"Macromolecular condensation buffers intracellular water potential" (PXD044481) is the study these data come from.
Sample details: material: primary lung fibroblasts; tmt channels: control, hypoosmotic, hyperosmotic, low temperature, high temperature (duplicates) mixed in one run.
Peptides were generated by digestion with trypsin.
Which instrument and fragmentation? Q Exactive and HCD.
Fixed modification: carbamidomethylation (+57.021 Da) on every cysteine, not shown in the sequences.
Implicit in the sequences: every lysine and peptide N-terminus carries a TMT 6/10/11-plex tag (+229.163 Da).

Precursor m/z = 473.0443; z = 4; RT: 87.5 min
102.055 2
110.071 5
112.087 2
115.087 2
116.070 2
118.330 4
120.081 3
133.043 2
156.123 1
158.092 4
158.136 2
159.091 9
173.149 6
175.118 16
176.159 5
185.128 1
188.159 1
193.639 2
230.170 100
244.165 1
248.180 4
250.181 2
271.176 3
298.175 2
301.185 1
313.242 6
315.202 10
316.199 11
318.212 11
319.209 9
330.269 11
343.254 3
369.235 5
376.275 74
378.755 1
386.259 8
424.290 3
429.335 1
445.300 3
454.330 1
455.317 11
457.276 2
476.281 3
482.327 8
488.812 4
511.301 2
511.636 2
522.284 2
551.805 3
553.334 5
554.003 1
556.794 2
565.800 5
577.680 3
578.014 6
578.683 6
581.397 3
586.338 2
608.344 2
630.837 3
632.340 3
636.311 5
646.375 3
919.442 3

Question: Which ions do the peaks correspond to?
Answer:
y1 +K: 376.275
y3++ +NK: 424.290
y4++ +E: 488.812
y5++ +E: 553.334
y6++ +W: 646.375
b1++ +R: 193.639
b2++ +L: 250.181
b5++ +VWE: 457.276
b2-NH3: 482.327
b3-NH3: 581.397
imm E: 102.055
imm R-NH3: 112.087
imm W: 159.091
cleaved tag: 230.170

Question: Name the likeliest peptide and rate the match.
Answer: RLVWEENKK
Posterior probability: 0.99

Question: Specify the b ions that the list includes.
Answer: b1, b2 and b5.

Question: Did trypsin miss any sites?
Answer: Missed after R1 and K8; count 2.